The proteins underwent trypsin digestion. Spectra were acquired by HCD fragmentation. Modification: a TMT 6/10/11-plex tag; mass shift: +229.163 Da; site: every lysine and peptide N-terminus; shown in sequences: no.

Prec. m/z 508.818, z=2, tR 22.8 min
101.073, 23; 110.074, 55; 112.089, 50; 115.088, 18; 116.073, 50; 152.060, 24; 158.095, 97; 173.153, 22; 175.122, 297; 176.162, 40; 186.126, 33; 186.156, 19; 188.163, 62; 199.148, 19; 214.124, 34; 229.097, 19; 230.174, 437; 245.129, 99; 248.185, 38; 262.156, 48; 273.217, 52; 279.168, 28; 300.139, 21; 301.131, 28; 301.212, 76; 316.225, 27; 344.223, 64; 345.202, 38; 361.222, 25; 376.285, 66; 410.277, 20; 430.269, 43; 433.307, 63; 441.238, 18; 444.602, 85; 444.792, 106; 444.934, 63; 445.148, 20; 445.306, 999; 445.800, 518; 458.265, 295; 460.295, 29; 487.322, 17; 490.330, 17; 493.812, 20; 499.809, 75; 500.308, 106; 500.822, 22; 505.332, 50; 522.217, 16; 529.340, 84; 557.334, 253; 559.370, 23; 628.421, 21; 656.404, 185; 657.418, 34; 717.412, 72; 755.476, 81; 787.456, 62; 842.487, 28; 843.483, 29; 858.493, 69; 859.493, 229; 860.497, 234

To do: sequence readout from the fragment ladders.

Since the precursor at m/z 508.818 has charge 2+, its neutral mass is 1015.621 Da.

y series from the C-terminal end, starting value H2O + H+ (19.018):
y1 175.122: +156.104 = R
y2 262.156: +87.034 = S
y3 361.222: +99.066 = V
y4 460.295: +99.073 = V
y5 559.370: +99.075 = V
Mass difference, last y ion to MH+: 457.26 = a gap that could be D + L/I, or E + V, or M + P, or N + N, after taking off the terminal +229.16

b series read N-terminus first; origin at a proton (1.007):
b1 344.223: +343.216 = N with the terminal +229.16
b2 458.265: +114.042 = N
b3 557.334: +99.069 = V
b4 656.404: +99.070 = V
b5 755.476: +99.072 = V
The last b ion falls 243.14 short of MH+ minus water, which corresponds to a gap that could be R + S

The match is NNVVVSR (calculated mass 1015.598 Da).

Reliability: 90%
Fragment matches: 230.174 -> tag ion, 175.122 -> y1, 458.265 -> b2, 557.334 -> b3, 656.404 -> b4, 245.129 -> y2-17, 158.095 -> y1-17, 529.340 -> a3, 755.476 -> b5, 499.809 -> parent-18(2+), 344.223 -> b1, 112.089 -> immonium R-17, 262.156 -> y2, 430.269 -> a2, 460.295 -> y4, 316.225 -> a1, 361.222 -> y3, 559.370 -> y5, 441.238 -> b2-17